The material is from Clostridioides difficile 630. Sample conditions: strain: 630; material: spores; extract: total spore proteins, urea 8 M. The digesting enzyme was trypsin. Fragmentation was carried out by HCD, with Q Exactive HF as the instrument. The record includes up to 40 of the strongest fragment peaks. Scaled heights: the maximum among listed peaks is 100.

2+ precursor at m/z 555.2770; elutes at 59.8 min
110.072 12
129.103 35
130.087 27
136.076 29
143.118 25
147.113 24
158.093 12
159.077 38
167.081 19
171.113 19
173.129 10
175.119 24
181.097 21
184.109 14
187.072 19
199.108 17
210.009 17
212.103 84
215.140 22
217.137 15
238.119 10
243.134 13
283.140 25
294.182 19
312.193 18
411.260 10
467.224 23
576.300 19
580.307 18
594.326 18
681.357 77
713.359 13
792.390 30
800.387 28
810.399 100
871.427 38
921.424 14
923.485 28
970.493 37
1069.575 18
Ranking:
1. N[+0.9840]AIETLYER | 98%
Modifications: deamidation on N1; Mass error: -0.5 ppm; Explained intensity: 38%; Bond coverage: 6 of 8; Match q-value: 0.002; Organism: Clostridioides difficile; Observed mass: 1108.539 Da
Fragment annotation: 810.399 = y6+; 681.357 = y5+; 159.077 = a2+; 792.390 = y6-H2O+; 136.076 = imm(Y); 923.485 = y7+; 175.119 = y1+; 467.224 = y3+; 187.072 = b2+; 580.307 = y4+; 158.093 = y1-NH3+